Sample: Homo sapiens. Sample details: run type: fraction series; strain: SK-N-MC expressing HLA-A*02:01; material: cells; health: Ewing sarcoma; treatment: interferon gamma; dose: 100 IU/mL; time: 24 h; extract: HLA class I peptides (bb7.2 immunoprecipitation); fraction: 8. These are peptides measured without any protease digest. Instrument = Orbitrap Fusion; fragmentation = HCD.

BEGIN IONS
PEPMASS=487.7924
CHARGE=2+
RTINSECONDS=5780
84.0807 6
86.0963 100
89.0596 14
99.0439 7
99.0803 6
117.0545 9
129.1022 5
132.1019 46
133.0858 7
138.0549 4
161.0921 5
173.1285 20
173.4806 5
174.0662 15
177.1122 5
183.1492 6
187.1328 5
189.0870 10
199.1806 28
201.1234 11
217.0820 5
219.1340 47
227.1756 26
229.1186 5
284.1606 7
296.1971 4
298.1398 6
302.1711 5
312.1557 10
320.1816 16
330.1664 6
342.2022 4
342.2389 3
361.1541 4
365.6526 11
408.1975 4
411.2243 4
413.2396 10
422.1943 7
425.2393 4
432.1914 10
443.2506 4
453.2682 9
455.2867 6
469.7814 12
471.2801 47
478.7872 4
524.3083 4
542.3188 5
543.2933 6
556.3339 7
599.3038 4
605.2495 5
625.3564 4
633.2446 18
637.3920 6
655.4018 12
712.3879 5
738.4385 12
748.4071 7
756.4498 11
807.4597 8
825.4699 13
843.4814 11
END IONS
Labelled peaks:
| m/z | ion |
|---|---|
| 86.0963 | imm(L/I) |
| 132.1019 | y1+ |
| 161.0921 | int(TS-CO) |
| 189.0870 | int(TS) |
| 199.1806 | a2+ |
| 201.1234 | y2-H2O+ |
| 217.0820 | int(DT) |
| 219.1340 | y2+ |
| 227.1756 | b2+ |
| 229.1186 | int(LD) |
| 302.1711 | y3-H2O+ |
| 312.1557 | int(LDT-H2O) |
| 320.1816 | y3+ |
| 330.1664 | int(LDT) |
| 342.2022 | int(LLD) |
| 443.2506 | int(LLDT) |
| 455.2867 | b4+ |
| 478.7872 | parent-H2O++ |
| 556.3339 | b5+ |
| 637.3920 | b6-H2O+ |
| 655.4018 | b6+ |
| 738.4385 | b7-H2O+ |
| 748.4071 | y7+ |
| 756.4498 | b7+ |
| 825.4699 | b8-H2O+ |
| 843.4814 | b8+ |
Proposed sequence: LLLDTVTSI, probability 0.99
Modified residues: none
Theoretical neutral mass: 973.5696 Da
Precursor mass error: +0.7 ppm
Bonds covered: 6 of 8
Precursor neutral mass: 973.570 Da
Stretches of unproven order: L3-D4